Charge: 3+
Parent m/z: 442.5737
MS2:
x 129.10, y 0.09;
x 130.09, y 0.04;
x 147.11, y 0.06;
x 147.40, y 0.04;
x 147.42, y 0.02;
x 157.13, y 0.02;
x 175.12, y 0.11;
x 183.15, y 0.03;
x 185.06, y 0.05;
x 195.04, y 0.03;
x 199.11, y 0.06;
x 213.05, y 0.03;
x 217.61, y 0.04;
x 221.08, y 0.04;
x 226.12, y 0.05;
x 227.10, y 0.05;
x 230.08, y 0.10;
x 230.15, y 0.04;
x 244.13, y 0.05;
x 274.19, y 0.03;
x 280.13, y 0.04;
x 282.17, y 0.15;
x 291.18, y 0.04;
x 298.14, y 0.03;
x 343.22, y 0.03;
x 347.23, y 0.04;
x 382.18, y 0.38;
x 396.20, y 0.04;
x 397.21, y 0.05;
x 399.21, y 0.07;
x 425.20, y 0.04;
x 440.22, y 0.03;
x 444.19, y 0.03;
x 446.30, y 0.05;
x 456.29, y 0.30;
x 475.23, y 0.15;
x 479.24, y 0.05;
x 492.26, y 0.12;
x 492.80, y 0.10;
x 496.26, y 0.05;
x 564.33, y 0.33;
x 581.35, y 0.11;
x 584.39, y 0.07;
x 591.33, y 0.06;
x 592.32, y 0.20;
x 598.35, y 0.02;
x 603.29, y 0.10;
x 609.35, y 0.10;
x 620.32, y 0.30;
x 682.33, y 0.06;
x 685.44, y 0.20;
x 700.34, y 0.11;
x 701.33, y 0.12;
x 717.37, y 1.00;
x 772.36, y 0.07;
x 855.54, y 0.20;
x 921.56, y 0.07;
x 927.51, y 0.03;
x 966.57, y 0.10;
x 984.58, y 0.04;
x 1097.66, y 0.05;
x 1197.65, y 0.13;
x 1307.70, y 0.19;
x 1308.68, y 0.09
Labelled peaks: 175.12 y1, 274.19 y2, 492.26 y3, 620.32 y4, 717.37 y5, 927.51 y7, 1197.65 y9, 399.21 b3, 496.26 b4, 609.35 b5, 475.23 y3-NH3, 603.29 y4-NH3, 700.34 y5-NH3, 382.18 b3-NH3, 479.24 b4-NH3, 591.33 b5-H2O, 592.32 b5-NH3, 581.35 a5, 226.12 internal PQ, 444.19 internal PQW[+31.9898]
ID: QNRPIPQW[+31.9898]VR
Posterior probability: 90%
Other candidates: none
Theoretical neutral mass: 1324.7000 Da
Order not fixed by the main ion series: N2-R3

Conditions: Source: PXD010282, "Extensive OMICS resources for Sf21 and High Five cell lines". Species in the dataset: Spodoptera frugiperda and Trichoplusia ni. Conditions of this sample: strain: High Five; material: cells; extract: tryptic peptides, high pH reversed-phase prefractionated; method: MaxQuant Andromeda peak list, HCD FTMS. Proteolysis: trypsin. Processing: isotope clusters collapsed and converted to charge 1; other peaks left as measured.